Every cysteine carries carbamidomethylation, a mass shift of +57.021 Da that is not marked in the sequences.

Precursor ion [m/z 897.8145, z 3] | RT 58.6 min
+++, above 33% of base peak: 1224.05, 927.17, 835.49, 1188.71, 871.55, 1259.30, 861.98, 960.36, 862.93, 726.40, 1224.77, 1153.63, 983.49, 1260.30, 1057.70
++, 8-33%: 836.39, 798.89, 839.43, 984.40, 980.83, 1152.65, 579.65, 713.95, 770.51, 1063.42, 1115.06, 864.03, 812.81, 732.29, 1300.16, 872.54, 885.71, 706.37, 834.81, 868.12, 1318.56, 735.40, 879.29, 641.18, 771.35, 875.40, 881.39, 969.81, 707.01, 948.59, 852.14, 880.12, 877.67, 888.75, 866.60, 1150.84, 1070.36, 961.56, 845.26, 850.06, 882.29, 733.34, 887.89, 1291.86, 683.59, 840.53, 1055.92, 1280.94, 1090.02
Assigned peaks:
- 706.37: b12^2+
- 726.40: y6
- 732.29: b6
- 733.34: b6 isotope
- 770.51: b14^2+
- 839.43: y7
- 840.53: y7 isotope
- 868.12: y16^2+
- 927.17: b17^2+
- 980.83: y18^2+
- 983.49: b18^2+
- 1152.65: y10
- 1224.05: b22^2+
- 1224.77: y22^2+
- 1259.30: b23^2+
Candidate sequences: {"SREFVIPQEVILGAGQQLFDFAAR": "confident, 99%"}
Modified residues: none | Theoretical neutral mass: 2690.4180 Da | Bond coverage: 9 of 23 | From protein: Hexokinase-3 (Hk3, Q3TRM8) | Protein positions: 120-143

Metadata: Sample species: Mus musculus. Recorded for this sample: run type: fraction series; material: bone marrow-derived macrophage conditioned medium; medium: serum-free medium; time: 24 hours culture; extract: SDS-PAGE gel slices, in-gel trypsin digest. Enzymatic digestion was performed using trypsin. Instrument for these spectra: LTQ Orbitrap. Expect fragment mass errors of up to 0.5 m/z.